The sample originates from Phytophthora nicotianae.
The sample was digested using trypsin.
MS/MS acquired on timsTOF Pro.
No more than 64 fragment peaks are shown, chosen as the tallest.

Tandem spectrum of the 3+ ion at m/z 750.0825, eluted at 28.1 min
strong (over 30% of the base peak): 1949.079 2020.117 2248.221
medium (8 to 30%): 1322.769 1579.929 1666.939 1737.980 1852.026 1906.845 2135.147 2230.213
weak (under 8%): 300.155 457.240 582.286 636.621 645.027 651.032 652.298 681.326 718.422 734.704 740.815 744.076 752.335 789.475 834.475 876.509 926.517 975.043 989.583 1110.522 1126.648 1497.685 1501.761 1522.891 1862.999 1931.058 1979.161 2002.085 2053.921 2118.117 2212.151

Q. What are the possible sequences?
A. IDAPNASGSLPVHLSPIGHPIR
Estimated confidence: secure

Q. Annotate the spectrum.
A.
  789.48 y7
  876.51 y8
  989.58 y9
  1126.65 y10
  1322.77 y12
  1522.89 y14
  1579.93 y15
  1666.94 y16
  1737.98 y17
  1852.03 y18
  926.52 y18^2
  1949.08 y19
  975.04 y19^2
  2020.12 y20
  2135.15 y21
  300.16 b3
  582.29 b6
  1931.06 y19-H2O
  2002.09 y20-H2O
  2118.12 y21-NH3
  652.30 b7-NH3
  744.08 parent-H2O^3
  2248.22 parent

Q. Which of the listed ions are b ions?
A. b3 and b6.

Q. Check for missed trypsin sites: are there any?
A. There are none.

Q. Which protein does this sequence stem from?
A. AGC/RSK/RSK-UNCLASSIFIED protein kinase (L917_15977, W2KGA2), residues 452 to 473 (other genes whose proteins hold it: 1).